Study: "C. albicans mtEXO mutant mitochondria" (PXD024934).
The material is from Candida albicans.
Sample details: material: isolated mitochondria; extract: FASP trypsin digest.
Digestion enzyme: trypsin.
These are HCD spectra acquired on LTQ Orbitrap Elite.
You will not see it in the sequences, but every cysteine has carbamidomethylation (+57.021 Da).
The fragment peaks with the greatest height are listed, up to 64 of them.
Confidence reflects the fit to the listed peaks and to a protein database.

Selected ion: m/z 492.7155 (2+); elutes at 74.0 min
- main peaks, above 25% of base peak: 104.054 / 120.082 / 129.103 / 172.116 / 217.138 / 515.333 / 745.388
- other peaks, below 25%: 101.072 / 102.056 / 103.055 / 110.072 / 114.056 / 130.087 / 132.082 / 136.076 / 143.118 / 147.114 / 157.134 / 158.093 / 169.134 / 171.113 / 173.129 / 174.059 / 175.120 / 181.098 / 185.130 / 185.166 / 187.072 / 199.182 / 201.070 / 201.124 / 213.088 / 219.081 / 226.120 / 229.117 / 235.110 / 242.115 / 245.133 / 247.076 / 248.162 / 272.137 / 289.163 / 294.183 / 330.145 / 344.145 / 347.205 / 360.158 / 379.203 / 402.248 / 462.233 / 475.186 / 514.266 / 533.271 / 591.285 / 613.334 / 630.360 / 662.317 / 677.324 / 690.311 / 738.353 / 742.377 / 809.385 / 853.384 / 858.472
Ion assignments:
120.08,immonium F
104.05,immonium M
129.10,y1-H2O
147.11,y1
591.29,y5
247.08,b2
130.09,y1-NH3
219.08,a2
379.20,y3
738.35,y6
248.16,y2
853.38,y7
360.16,int DFP
475.19,int DFPD
Assignment: MDFPDMTK (near certain)
PTMs: none; Chemical formula: C42H65N9O14S2; Monoisotopic mass: 983.4092 Da; Precursor mass error: +7.3 ppm; Matched intensity: 37%; Source protein: Uncharacterized protein (CAALFM_C502590CA, A0A1D8PNG7); Protein positions: 462-469; Neutral mass: 983.416 Da; Order taken from the database: P4-D5